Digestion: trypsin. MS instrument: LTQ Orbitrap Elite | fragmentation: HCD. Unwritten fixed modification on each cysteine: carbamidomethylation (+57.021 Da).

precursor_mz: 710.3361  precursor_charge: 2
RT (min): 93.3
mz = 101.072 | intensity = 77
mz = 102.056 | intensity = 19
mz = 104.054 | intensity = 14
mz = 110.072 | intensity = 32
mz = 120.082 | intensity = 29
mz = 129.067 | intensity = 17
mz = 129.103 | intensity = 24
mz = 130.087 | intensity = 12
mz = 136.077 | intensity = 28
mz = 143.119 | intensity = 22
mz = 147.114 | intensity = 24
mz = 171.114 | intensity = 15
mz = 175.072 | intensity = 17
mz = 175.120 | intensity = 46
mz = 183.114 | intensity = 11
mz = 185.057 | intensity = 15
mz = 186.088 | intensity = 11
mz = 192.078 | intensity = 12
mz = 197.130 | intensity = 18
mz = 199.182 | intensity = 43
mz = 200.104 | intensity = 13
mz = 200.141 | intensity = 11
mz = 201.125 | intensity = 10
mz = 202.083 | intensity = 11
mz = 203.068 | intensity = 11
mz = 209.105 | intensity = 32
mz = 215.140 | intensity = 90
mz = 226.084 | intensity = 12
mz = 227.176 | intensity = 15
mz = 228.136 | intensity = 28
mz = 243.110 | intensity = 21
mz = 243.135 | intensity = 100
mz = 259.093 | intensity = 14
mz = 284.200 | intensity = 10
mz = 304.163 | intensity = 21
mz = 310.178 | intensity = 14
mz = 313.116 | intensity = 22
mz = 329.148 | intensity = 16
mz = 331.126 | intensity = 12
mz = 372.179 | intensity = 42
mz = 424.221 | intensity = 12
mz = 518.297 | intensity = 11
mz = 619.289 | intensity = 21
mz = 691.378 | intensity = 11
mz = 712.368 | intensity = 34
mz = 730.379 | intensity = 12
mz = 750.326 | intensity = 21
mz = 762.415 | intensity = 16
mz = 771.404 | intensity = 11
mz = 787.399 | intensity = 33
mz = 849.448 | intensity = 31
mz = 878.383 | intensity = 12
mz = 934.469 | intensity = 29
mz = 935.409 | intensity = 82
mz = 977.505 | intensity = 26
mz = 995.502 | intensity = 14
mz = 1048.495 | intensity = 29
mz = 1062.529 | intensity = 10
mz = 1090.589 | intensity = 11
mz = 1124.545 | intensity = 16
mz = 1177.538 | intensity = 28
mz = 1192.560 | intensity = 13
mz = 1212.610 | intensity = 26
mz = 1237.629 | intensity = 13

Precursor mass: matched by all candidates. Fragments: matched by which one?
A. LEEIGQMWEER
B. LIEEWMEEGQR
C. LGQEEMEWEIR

LEEIGQMWEER, listed as A. b and y ions matched in the spectrum: 10 for A, 3 for B and 2 for C.

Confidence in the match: 99%
Explained peaks:
* 101.072 = Q immonium
* 102.056 = E immonium
* 104.054 = M immonium
* 175.120 = y1
* 215.140 = a2
* 243.135 = b2
* 304.163 = y2
* 372.179 = b3
* 619.289 = y4
* 750.326 = y5
* 878.383 = y6
* 935.409 = y7
* 1048.495 = y8
* 1177.538 = y9